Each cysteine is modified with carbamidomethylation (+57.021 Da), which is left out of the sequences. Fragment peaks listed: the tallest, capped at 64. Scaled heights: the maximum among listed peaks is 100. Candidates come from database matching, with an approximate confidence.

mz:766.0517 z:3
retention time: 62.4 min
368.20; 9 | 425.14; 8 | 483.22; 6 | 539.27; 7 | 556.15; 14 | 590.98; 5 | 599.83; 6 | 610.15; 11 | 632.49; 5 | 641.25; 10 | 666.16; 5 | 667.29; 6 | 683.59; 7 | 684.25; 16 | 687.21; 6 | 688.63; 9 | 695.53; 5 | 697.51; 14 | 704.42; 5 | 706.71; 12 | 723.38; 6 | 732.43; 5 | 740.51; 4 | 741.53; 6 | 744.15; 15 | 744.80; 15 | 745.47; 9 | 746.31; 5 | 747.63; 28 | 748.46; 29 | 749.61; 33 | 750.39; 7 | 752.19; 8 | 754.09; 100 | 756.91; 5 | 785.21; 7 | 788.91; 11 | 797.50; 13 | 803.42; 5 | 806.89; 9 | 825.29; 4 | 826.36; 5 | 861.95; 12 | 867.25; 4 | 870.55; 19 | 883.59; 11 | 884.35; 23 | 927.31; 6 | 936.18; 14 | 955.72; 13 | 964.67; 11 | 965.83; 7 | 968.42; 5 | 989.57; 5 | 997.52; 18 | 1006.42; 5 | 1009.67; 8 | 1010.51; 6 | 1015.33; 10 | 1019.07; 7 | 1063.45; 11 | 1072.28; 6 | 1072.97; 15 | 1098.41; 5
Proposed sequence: MQTDK(+6.02)PFDQTTISLQMGTNK(+6.02)
Match probability: 0.99
Close rivals: none in contention
Molecular formula: C84[13C]12H158N26O34S2
Monoisotopic mass: 2295.1278 Da
Error: +2.4 ppm
Bonds covered: 13 of 19
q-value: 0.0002
Taxon: Mus musculus
Residues the ladder does not order: M1-Q2, D4-K5, P6-T10
Peaks accounted for: y3 368.20 | y4 425.14 | y5 556.15 | y6 684.25 | y7 797.50 | y8 884.35 | y9 997.52 | y10 1098.41 | y17^2 968.42 | y18^2 1019.07 | b5 610.15 | b10^2 599.83 | b12^2 706.71 | b14^2 806.89 | b18^2 1015.33 | b19^2 1072.97 | y6-H2O 666.16 | y6-NH3 667.29 | b11-H2O^2 641.25 | b15-H2O^2 861.95 | b19-H2O^2 1063.45

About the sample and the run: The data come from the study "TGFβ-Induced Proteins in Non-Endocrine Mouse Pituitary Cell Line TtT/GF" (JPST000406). The sample analysed here came from Mus musculus. Conditions of this sample: strain: TtT/GF; material: cultured cells; silac mix: vehicle (light) and SB431542 TGFβ receptor I inhibitor (heavy); fraction: fraction 10. Protein cleavage by trypsin. Instrument for these spectra: LTQ Orbitrap. Fragments were measured at unit resolution, so match them within 0.5 m/z.